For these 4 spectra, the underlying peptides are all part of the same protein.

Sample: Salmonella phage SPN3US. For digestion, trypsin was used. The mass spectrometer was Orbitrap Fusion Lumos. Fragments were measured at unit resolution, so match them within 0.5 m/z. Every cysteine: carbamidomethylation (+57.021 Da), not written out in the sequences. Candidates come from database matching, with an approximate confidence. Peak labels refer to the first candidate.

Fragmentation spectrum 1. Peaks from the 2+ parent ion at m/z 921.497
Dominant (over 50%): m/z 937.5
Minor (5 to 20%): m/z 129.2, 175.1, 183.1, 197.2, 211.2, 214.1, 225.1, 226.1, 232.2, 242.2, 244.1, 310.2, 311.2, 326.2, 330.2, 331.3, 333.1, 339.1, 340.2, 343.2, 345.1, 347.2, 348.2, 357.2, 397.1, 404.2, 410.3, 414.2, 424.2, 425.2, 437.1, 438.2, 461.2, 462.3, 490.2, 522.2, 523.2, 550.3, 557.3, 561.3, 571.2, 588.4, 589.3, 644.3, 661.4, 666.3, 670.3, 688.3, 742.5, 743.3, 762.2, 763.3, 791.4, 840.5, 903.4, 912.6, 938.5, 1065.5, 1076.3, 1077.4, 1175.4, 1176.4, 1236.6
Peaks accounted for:
175.1 y1+ +R
232.2 y2+ +G
331.3 y3+ +V
557.3 y5+ +LI
644.3 y6+ +S
743.3 y7+ +V
840.5 y8+ +P
937.5 y9+ +P
1065.5 y10+ +K
1236.6 y12+ +GN
214.1 y2-H2O+
345.1 b3-H2O+
589.3 b5-NH3+
912.6 precursor-H2O++
938.5 y9+ isotope
Match: FTNENGNKPPVSLIVGR
Probability: 0.99
Other candidates: none found

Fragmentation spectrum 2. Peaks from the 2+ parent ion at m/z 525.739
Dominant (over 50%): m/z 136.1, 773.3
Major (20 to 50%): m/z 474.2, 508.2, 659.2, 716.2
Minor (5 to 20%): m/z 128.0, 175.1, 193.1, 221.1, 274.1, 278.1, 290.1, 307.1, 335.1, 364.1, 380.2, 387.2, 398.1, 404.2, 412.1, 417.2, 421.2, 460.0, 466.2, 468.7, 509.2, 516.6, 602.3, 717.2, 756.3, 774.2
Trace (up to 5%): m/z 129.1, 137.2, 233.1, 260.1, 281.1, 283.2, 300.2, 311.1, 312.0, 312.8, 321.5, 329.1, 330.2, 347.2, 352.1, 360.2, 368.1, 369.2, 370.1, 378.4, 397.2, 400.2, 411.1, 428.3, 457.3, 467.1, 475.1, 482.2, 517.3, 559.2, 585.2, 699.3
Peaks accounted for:
175.1 y1+ +R
360.2 y3+ +GQ
417.2 y4+ +G
474.2 y5+ +G
602.3 y6+ +Q
659.2 y7+ +G
716.2 y8+ +G
773.3 y9+ +G
468.7 y10++ +Y
278.1 b3+ +GGY
335.1 b4+ +G
400.2 y4-NH3+
585.2 y6-NH3+
699.3 y8-NH3+
756.3 y9-NH3+
260.1 b3-H2O+
559.2 b7-H2O+
307.1 a4+
364.1 a5+
516.6 precursor-H2O++
136.1 imm Y
475.1 y5+ isotope
717.2 y8+ isotope
774.2 y9+ isotope
Match: GGYGGGQGGGQR
Probability: 0.99
Other candidates: none found

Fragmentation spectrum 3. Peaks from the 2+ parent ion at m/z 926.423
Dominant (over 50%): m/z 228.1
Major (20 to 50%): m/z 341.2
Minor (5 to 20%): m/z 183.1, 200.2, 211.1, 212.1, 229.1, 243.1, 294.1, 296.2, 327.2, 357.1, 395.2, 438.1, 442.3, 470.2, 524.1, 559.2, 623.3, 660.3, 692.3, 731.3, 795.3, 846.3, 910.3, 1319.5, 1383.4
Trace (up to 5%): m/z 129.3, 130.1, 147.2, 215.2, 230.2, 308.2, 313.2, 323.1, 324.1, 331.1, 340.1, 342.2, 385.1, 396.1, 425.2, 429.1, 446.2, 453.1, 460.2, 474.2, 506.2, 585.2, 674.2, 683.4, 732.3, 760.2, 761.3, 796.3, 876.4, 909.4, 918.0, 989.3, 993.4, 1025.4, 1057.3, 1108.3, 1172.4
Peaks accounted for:
147.2 y1+ +K
294.1 y2+ +M[Oxidation]
395.2 y3+ +T
524.1 y4+ +E
623.3 y5+ +V
795.3 y7+ +GD
909.4 y8+ +N
692.3 y12++
228.1 b2+ +LN
341.2 b3+ +I
470.2 b4+ +E
506.2 y4-H2O+
211.1 b2-NH3+
323.1 b3-H2O+
453.1 b4-NH3+
200.2 a2+
313.2 a3+
442.3 a4+
396.1 y3+ isotope
Match: LNIEPNDFNGDVETM[Oxidation]K
Probability: 0.99
Other candidates: none found

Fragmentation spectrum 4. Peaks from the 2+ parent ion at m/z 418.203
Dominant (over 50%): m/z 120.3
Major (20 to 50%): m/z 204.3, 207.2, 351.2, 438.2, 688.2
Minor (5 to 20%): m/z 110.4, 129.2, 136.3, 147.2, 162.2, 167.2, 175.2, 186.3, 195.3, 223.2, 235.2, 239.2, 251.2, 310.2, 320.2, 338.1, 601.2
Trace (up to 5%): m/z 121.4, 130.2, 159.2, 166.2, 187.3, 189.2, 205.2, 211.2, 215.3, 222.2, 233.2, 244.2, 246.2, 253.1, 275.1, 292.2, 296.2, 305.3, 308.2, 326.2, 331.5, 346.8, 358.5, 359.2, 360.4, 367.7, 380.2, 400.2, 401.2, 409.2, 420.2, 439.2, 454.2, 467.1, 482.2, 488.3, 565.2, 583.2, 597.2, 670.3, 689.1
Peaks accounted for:
147.2 y1+ +K
204.3 y2+ +G
351.2 y3+ +F
438.2 y4+ +S
601.2 y5+ +Y
688.2 y6+ +S
235.2 b2+ +FS
129.2 y1-H2O+
583.2 y5-H2O+
670.3 y6-H2O+
380.2 b3-H2O+
207.2 a2+
136.3 imm Y
439.2 y4+ isotope
Match: FSYSFGK
Probability: 0.99
Other candidates: none found

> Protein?
Uncharacterized protein (SPN3US_0029, G5DEC2).

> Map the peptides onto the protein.
LNIEPNDFNGDVETMK (27-42), FSYSFGK (43-49), FTNENGNKPPVSLIVGR (83-99), GGYGGGQGGGQR (183-194).

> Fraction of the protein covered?
52 of the 217 residues, or 24%.